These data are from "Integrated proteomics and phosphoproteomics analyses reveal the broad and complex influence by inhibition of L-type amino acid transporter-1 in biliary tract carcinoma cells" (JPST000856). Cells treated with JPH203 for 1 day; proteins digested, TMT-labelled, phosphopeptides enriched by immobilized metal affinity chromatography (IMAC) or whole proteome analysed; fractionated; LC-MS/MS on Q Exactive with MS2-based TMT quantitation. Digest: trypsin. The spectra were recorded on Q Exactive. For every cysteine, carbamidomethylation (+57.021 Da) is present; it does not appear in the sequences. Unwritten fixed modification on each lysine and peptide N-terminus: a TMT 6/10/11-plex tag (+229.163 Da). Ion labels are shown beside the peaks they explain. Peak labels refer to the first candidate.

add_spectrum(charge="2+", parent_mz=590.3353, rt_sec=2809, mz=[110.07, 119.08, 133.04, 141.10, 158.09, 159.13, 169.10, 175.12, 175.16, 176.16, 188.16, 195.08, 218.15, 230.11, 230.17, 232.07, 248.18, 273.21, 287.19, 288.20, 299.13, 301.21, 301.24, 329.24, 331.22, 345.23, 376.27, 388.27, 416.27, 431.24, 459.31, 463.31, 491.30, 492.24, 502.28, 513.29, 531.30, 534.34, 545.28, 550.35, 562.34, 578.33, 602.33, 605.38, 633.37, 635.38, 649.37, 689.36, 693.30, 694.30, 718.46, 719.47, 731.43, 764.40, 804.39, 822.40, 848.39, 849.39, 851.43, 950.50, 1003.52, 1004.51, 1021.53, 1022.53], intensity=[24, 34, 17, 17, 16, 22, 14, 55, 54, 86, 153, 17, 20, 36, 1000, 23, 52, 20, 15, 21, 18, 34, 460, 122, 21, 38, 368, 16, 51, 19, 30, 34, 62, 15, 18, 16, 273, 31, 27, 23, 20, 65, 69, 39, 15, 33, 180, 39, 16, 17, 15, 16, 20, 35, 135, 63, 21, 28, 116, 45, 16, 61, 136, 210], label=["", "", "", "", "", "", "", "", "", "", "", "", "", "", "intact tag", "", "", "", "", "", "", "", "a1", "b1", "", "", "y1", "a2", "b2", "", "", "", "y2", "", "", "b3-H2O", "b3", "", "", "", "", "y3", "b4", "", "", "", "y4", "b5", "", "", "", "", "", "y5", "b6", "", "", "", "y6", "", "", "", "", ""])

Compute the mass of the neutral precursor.
Using (m/z − 1.00728) × 2, the mass is 1178.656 Da.

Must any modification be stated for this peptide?
No, nothing to report.

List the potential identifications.
VSDASDK (99%)